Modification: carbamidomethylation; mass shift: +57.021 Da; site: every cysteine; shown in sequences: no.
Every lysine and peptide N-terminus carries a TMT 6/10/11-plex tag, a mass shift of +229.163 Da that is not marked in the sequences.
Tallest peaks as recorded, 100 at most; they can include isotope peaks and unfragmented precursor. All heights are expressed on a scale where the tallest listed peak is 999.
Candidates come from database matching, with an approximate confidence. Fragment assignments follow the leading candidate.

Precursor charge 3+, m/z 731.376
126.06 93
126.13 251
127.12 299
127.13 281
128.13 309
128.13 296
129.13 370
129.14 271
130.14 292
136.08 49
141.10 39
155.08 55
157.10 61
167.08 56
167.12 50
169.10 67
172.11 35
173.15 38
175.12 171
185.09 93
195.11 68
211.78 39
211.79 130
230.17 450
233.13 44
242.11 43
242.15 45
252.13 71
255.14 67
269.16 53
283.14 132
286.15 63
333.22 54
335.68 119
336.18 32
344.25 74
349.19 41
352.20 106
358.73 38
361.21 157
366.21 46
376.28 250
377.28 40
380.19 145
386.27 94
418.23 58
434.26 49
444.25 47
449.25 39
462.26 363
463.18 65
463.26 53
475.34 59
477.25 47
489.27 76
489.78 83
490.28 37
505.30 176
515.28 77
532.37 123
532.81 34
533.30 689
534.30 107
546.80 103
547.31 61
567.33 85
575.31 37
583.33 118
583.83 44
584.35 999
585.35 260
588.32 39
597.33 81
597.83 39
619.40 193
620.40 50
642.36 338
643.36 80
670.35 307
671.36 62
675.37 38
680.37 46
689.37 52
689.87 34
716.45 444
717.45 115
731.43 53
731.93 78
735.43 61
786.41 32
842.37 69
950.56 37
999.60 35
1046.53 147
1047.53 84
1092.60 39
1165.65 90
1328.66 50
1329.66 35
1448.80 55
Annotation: reporter at 126.13, reporter at 127.12, reporter at 127.13, reporter at 128.13, reporter at 128.13, reporter at 129.13, reporter at 129.14, reporter at 130.14, Y immonium at 136.08, internal PA-28 at 141.10, internal PG at 155.08, internal PP-28 at 167.12, internal PA at 169.10, y1 at 175.12, internal PP at 195.11, whole tag at 230.17, internal LQ at 242.15, internal PPG at 252.13, internal PGQ at 283.14, y2-17 at 286.15, a1 at 333.22, b4^2 at 335.68, b4^2 M+1 at 336.18, internal PPPG at 349.19, b1 at 361.21, internal PPGQ at 380.19, a2 at 434.26, b2-18 at 444.25, b2 at 462.26, internal PYSD at 463.18, b2 M+1 at 463.26, internal PPPGQ at 477.25, a3 at 505.30, b3-18 at 515.28, b3 at 533.30, b3 M+1 at 534.30, y5-17 at 567.33, y5 at 584.35, y5 M+1 at 585.35, a4 at 642.36, a4 M+1 at 643.36, b4 at 670.35, b4 M+1 at 671.36, y7 at 786.41, y9 at 1046.53, y9 M+1 at 1047.53, y12 at 1328.66, y12 M+1 at 1329.66
Likeliest peptide: MTAHPPPGQPYSDPALQR [99%]
PTMs: only the fixed ones
Elemental formula: C94[13C]4H151N26[15N]O28S
Theoretical neutral mass: 2191.1047 Da
Explained intensity: 68%
From protein: Melanoma inhibitory activity protein 2 (Mia2, Q91ZV0)
Taxon: Mus musculus
Neutral mass: 2191.106 Da
Order taken from the database: P7-Q9, P10-Y11, S12-D13, P14-Q17

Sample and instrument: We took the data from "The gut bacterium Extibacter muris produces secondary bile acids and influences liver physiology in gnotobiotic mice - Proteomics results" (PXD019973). Sample: Mus musculus. Recorded for this sample: material: liver. The peptides come from proteins digested with trypsin. Instrument for these spectra: Q Exactive HF.